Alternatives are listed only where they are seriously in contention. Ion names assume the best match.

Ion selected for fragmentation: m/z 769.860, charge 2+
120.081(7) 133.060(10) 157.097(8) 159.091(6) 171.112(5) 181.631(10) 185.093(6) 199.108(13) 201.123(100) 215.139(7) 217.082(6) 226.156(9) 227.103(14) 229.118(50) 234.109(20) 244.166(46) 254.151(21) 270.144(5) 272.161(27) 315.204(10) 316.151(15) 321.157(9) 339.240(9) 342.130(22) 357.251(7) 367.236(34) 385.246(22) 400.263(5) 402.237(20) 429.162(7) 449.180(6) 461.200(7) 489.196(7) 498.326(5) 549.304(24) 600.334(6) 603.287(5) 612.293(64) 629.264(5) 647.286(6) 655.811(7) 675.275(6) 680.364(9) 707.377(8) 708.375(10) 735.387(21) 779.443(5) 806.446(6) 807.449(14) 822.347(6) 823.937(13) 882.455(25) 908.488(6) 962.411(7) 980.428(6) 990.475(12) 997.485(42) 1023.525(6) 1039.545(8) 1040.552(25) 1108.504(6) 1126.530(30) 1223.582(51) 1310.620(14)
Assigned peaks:
120.081: imm(F)
157.097: SP-CO internal
159.091: imm(W)
185.093: SP internal
199.108: PE-CO internal
201.123: a2
226.156: y2-H2O
227.103: PE internal
229.118: b2
244.166: y2
315.204: y3
316.151: b3
342.130: PED internal
402.237: y4
429.162: SPED internal
449.180: DFW internal
549.304: y5
603.287: y10-H2O 2+
612.293: y10 2+
647.286: y11-NH3 2+
655.811: y11 2+
735.387: y6
822.347: PEDFWF internal
882.455: y7
997.485: y8
1108.504: y9-H2O
1126.530: y9
1223.582: y10
1310.620: y11
Matches: {"DLSPEDFWFSAPK": "99%"}
Calculated monoisotopic mass: 1537.7089 Da
Share of listed intensity explained: 63%

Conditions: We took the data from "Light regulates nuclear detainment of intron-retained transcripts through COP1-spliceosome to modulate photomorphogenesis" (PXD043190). Sampled organism(s): Arabidopsis thaliana. The sample: genotype: DCS1 overexpression (YFP tag); treatment: immunoprecipitation bait DCS1 (YFP tag). Digestion was done with trypsin. The mass spectrometer used was Orbitrap Fusion, with HCD as the fragmentation method.